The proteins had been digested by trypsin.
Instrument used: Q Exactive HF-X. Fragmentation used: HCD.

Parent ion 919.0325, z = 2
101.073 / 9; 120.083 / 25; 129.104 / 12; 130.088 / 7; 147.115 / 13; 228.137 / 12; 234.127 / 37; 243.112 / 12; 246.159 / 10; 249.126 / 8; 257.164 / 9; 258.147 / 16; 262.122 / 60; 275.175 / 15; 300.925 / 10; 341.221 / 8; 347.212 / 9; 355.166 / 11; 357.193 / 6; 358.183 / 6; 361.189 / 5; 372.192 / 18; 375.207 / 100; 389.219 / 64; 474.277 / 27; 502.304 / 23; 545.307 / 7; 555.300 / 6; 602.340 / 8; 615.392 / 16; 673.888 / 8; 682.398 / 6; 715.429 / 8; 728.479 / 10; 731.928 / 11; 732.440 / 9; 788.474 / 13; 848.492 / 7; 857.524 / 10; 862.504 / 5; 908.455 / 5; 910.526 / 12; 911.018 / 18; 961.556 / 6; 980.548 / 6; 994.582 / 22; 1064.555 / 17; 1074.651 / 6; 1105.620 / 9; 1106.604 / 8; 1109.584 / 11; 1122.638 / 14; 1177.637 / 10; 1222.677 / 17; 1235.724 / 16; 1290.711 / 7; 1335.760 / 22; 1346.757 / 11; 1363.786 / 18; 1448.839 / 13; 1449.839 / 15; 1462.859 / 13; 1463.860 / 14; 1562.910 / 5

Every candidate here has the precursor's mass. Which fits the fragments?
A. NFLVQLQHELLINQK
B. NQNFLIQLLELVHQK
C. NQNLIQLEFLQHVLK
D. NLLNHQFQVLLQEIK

The answer is NFLVQLQHELLINQK, option A.

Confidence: almost certain
Labelled peaks:
m/z 101.073: Imm-Q
m/z 120.083: Imm-F
m/z 129.104: y_1-H2O
m/z 130.088: y_1-NH3
m/z 147.115: y_1
m/z 228.137: internal-VQ
m/z 234.127: a_2
m/z 243.112: internal-NQ
m/z 257.164: y_2-H2O
m/z 258.147: y_2-NH3
m/z 262.122: b_2
m/z 275.175: y_2
m/z 341.221: internal-LVQ
m/z 347.212: a_3
m/z 357.193: b_3-H2O
m/z 358.183: b_3-NH3
m/z 372.192: y_3-NH3
m/z 375.207: b_3
m/z 389.219: y_3
m/z 474.277: b_4
m/z 502.304: y_4
m/z 555.300: b_9 2+
m/z 602.340: b_5
m/z 615.392: y_5
m/z 673.888: y_11-NH3 2+
m/z 682.398: y_11 2+
m/z 715.429: b_6
m/z 728.479: y_6
m/z 731.928: y_12 2+
m/z 788.474: y_13 2+
m/z 857.524: y_7
m/z 910.526: parent-NH3 2+
m/z 980.548: b_8
m/z 994.582: y_8
m/z 1105.620: y_9-NH3
m/z 1109.584: b_9
m/z 1122.638: y_9
m/z 1222.677: b_10
m/z 1235.724: y_10
m/z 1335.760: b_11
m/z 1346.757: y_11-NH3
m/z 1363.786: y_11
m/z 1448.839: b_12
m/z 1449.839: b_12 13C
m/z 1462.859: y_12
m/z 1463.860: y_12 13C